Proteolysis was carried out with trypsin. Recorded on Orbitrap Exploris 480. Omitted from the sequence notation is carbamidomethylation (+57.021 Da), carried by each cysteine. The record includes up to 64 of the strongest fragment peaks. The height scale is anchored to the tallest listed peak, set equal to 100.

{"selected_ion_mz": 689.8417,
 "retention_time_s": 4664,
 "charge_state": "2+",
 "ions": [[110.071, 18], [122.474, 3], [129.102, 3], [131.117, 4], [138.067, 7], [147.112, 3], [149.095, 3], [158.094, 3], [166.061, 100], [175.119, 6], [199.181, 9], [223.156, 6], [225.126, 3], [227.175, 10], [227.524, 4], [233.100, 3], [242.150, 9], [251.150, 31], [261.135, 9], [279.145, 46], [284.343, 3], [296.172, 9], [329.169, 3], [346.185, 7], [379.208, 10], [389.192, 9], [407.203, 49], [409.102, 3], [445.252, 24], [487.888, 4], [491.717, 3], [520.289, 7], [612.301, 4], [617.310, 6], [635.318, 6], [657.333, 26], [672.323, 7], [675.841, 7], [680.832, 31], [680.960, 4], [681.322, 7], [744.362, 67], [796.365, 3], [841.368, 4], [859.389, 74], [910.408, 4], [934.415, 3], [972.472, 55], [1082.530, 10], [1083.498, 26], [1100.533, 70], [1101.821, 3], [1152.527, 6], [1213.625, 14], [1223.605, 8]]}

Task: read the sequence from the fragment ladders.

The precursor appears at m/z 689.8417 with charge 2+; its neutral mass is 1377.669 Da.

y ions in order from the C-terminus, measured from water plus a proton (19.018):
y1 175.119: +156.101 = R
y3 346.185: +171.066 = perhaps G + N (order unknown)
y4 445.252: +99.067 = V
y6 657.333: +212.081 = perhaps D + P (order unknown)
y7 744.362: +87.029 = S
y8 859.389: +115.027 = D
y9 972.472: +113.083 = L/I
y10 1100.533: +128.061 = Q
y11 1213.625: +113.092 = L/I
What is left from the last y ion to MH+: 165.05 = H with the terminal +27.99

b ladder from the N-terminus, baseline proton = 1.007:
b1 166.061: +165.054 = H with the terminal +27.99
b2 279.145: +113.084 = L/I
b3 407.203: +128.058 = Q
b4 520.289: +113.086 = L/I
b5 635.318: +115.029 = D

Putting the steps together: (+27.99)-HLQLDS[212.081]V[171.066]R. This is not a full sequence. Any L could be I.

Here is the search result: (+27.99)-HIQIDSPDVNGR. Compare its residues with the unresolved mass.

212.081 = PD (calculated 212.080)
171.066 = NG (calculated 171.064)
Calculated mass 1377.664 Da; observed 1377.669 Da.

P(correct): 85%
Assignments: immonium H 110.071 | a1 138.067 | y1-NH3 158.094 | b1 166.061 | y1 175.119 | int(IQ) 242.150 | a2 251.150 | b2-H2O 261.135 | b2 279.145 | y6^2 329.169 | y3 346.185 | a3 379.208 | b3-H2O 389.192 | b3 407.203 | y4 445.252 | b4 520.289 | b5-H2O 617.310 | b5 635.318 | y6 657.333 | prec-H2O^2 680.832 | prec-NH3^2 681.322 | y7 744.362 | y8 859.389 | y9 972.472 | y10-H2O 1082.530 | y10-NH3 1083.498 | y10 1100.533 | y11 1213.625